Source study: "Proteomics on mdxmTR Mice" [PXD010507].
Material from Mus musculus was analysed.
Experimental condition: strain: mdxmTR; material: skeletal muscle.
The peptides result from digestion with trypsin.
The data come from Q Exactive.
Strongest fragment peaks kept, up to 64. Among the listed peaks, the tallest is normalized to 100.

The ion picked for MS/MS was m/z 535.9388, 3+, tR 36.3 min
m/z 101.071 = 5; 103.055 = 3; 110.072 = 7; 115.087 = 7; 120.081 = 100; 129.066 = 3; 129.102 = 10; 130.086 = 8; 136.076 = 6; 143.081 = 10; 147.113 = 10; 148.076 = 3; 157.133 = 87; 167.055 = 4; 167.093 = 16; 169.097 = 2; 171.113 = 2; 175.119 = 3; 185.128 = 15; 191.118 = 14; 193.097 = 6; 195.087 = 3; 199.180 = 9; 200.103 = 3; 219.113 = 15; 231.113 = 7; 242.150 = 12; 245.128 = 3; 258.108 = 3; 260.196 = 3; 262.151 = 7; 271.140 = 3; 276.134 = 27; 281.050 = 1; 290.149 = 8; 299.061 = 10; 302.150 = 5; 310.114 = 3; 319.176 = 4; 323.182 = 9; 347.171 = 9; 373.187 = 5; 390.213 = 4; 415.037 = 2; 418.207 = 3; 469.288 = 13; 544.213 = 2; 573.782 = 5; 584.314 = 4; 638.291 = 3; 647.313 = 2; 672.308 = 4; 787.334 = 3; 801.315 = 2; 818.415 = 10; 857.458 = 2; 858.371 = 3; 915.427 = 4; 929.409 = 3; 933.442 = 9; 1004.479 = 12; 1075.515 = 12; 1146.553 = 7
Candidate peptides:
1) AIGAFAAADSFDH[Carbamidomethyl]KK - 70%
Fragment ions: {"101.07": "internal-GA-CO", "110.07": "imm H", "115.09": "internal-AA-CO", "120.08": "imm F", "129.07": "internal-GA", "129.10": "y1-H2O", "130.09": "y1-NH3", "143.08": "internal-AA", "147.11": "y1", "157.13": "a2", "171.11": "internal-IG", "185.13": "b2", "191.12": "internal-AF-CO", "219.11": "internal-AF", "242.15": "b3", "258.11": "internal-AAD", "276.13": "internal-GAF", "290.15": "internal-AFA", "310.11": "internal-DH[Carbamidomethyl]", "323.18": "internal-H[Carbamidomethyl]K", "347.17": "internal-GAFA", "469.29": "y3", "544.21": "internal-SFDH[Carbamidomethyl]", "573.78": "y10++", "584.31": "y4", "647.31": "y11++", "818.42": "y6", "915.43": "y7-H2O", "933.44": "y7", "1004.48": "y8", "1075.52": "y9", "1146.55": "y10"}